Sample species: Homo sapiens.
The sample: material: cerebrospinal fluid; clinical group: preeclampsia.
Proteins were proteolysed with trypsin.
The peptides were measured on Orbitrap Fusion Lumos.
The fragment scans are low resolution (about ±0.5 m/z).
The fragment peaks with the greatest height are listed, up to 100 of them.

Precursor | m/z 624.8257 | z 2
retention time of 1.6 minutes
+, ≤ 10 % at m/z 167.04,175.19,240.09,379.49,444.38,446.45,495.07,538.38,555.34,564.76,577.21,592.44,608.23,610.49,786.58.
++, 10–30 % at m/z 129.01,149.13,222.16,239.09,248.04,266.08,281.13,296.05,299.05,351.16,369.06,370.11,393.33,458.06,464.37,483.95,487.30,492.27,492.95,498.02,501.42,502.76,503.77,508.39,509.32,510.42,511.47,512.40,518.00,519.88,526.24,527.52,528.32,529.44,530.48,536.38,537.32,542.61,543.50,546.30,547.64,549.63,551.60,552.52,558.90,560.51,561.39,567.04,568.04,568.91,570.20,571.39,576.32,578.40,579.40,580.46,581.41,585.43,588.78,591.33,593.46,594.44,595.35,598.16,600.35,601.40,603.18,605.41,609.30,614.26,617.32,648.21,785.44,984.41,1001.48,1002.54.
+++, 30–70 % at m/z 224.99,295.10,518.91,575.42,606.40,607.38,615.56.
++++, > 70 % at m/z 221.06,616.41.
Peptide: RGHPTVHSETK
How sure: 99%
Elemental formula: C52H85N19O17
Precursor mass error: -0.2 ppm
Share of listed intensity explained: 11%
Bond coverage: 4 of 10
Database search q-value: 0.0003
Organism: Homo sapiens
Ion assignments:
248.04 → y_2
464.37 → y_4
351.16 → b_3
648.21 → b_6
785.44 → b_7
1001.48 → b_9
129.01 → a_1 or y_1-H2O
615.56 → parent-H2O++
786.58 → b_7 isotope
1002.54 → b_9 isotope